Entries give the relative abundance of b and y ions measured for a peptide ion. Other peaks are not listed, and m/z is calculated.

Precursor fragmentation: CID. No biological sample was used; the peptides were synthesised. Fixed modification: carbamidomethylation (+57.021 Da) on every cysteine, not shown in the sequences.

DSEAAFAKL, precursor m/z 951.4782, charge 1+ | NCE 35
moz:331.234 height:16 label:y3,
moz:332.109 height:4 label:b3,
moz:403.146 height:11 label:b4,
moz:474.183 height:29 label:b5,
moz:478.302 height:35 label:y4,
moz:549.340 height:20 label:y5,
moz:620.377 height:35 label:y6,
moz:621.251 height:69 label:b6,
moz:692.289 height:100 label:b7,
moz:749.419 height:9 label:y7,
moz:820.384 height:14 label:b8,
moz:836.451 height:87 label:y8

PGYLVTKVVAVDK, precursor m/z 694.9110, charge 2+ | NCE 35
moz:262.140 height:17 label:y2,
moz:315.695 height:1 label:y6 2+,
moz:318.145 height:42 label:b3,
moz:361.208 height:8 label:y3,
moz:429.758 height:2 label:b8 2+,
moz:430.266 height:3 label:y8 2+,
moz:431.229 height:37 label:b4,
moz:432.245 height:28 label:y4,
moz:479.292 height:3 label:b9 2+,
moz:514.811 height:3 label:b10 2+,
moz:530.297 height:31 label:b5,
moz:531.314 height:31 label:y5,
moz:536.342 height:8 label:y10 2+,
moz:564.345 height:4 label:b11 2+,
moz:617.874 height:18 label:y11 2+,
moz:621.858 height:12 label:b12 2+,
moz:630.382 height:32 label:y6,
moz:631.345 height:22 label:b6,
moz:646.385 height:21 label:y12 2+,
moz:758.477 height:25 label:y7,
moz:759.440 height:21 label:b7,
moz:858.508 height:17 label:b8,
moz:859.525 height:100 label:y8,
moz:957.577 height:26 label:b9,
moz:958.593 height:81 label:y9,
moz:1028.614 height:17 label:b10,
moz:1071.677 height:26 label:y10,
moz:1127.682 height:36 label:b11,
moz:1234.741 height:4 label:y11,
moz:1242.709 height:24 label:b12,
moz:1291.762 height:4 label:y12

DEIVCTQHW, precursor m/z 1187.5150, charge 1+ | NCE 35
moz:342.156 height:9 label:y2,
moz:358.161 height:5 label:b3,
moz:457.229 height:9 label:b4,
moz:470.215 height:4 label:y3,
moz:571.262 height:12 label:y4,
moz:617.260 height:5 label:b5,
moz:718.308 height:6 label:b6,
moz:731.293 height:38 label:y5,
moz:830.361 height:24 label:y6,
moz:846.366 height:9 label:b7,
moz:943.445 height:24 label:y7,
moz:983.425 height:100 label:b8,
moz:1072.488 height:35 label:y8

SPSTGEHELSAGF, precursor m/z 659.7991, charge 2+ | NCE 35
moz:223.108 height:40 label:y2,
moz:272.124 height:3 label:b3,
moz:294.145 height:18 label:y3,
moz:348.651 height:3 label:b7 2+,
moz:373.172 height:5 label:b4,
moz:380.685 height:4 label:y7 2+,
moz:381.177 height:30 label:y4,
moz:413.172 height:7 label:b8 2+,
moz:430.193 height:2 label:b5,
moz:445.206 height:3 label:y8 2+,
moz:469.714 height:8 label:b9 2+,
moz:494.261 height:17 label:y5,
moz:513.230 height:15 label:b10 2+,
moz:524.241 height:13 label:y10 2+,
moz:548.749 height:39 label:b11 2+,
moz:559.236 height:54 label:b6,
moz:567.757 height:79 label:y11 2+,
moz:577.260 height:65 label:b12 2+,
moz:616.283 height:22 label:y12 2+,
moz:623.304 height:18 label:y6,
moz:696.295 height:12 label:b7,
moz:760.362 height:15 label:y7,
moz:825.337 height:20 label:b8,
moz:889.405 height:5 label:y8,
moz:938.421 height:100 label:b9,
moz:946.427 height:23 label:y9,
moz:1025.453 height:48 label:b10,
moz:1047.474 height:11 label:y10,
moz:1096.491 height:61 label:b11,
moz:1134.506 height:15 label:y11,
moz:1153.512 height:25 label:b12

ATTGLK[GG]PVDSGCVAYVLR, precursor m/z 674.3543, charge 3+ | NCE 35
moz:274.140 height:2 label:b3,
moz:275.671 height:3 label:y4 2+,
moz:288.203 height:15 label:y2,
moz:311.190 height:4 label:y5 2+,
moz:331.161 height:3 label:b4,
moz:343.695 height:3 label:b6 2+,
moz:360.724 height:3 label:y6 2+,
moz:387.271 height:22 label:y3,
moz:392.222 height:3 label:b7 2+,
moz:440.739 height:10 label:y7 2+,
moz:441.756 height:3 label:b8 2+,
moz:444.245 height:24 label:b5,
moz:469.250 height:9 label:y8 2+,
moz:499.269 height:6 label:b9 2+,
moz:512.766 height:14 label:y9 2+,
moz:542.785 height:10 label:b10 2+,
moz:550.335 height:59 label:y4,
moz:570.279 height:14 label:y10 2+,
moz:571.296 height:9 label:b11 2+,
moz:619.814 height:6 label:y11 2+,
moz:621.372 height:95 label:y5,
moz:651.311 height:27 label:b12 2+,
moz:668.340 height:5 label:y12 2+,
moz:686.383 height:42 label:b6,
moz:700.846 height:17 label:b13 2+,
moz:720.440 height:38 label:y6,
moz:736.364 height:25 label:b14 2+,
moz:783.436 height:6 label:b7,
moz:789.409 height:100 label:y13 2+,
moz:817.896 height:13 label:b15 2+,
moz:845.951 height:22 label:y14 2+,
moz:867.430 height:15 label:b16 2+,
moz:874.462 height:50 label:y15 2+,
moz:880.471 height:31 label:y7,
moz:882.504 height:11 label:b8,
moz:923.972 height:9 label:b17 2+,
moz:924.985 height:42 label:y16 2+,
moz:937.492 height:21 label:y8,
moz:975.509 height:4 label:y17 2+,
moz:997.531 height:5 label:b9,
moz:1024.524 height:10 label:y9,
moz:1084.563 height:3 label:b10,
moz:1139.551 height:11 label:y10,
moz:1141.585 height:4 label:b11,
moz:1301.615 height:1 label:b12,
moz:1335.673 height:2 label:y12

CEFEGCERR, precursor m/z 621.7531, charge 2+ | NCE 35
moz:175.119 height:3 label:y1,
moz:290.081 height:25 label:b2,
moz:310.650 height:1 label:y4 2+,
moz:331.220 height:44 label:y2,
moz:339.161 height:38 label:y5 2+,
moz:403.682 height:5 label:y6 2+,
moz:437.149 height:29 label:b3,
moz:460.263 height:4 label:y3,
moz:477.217 height:100 label:y7 2+,
moz:534.697 height:3 label:b8 2+,
moz:541.738 height:6 label:y8 2+,
moz:566.192 height:24 label:b4,
moz:677.315 height:31 label:y5,
moz:783.244 height:3 label:b6,
moz:806.357 height:3 label:y6,
moz:912.286 height:16 label:b7,
moz:953.426 height:1 label:y7,
moz:1068.387 height:17 label:b8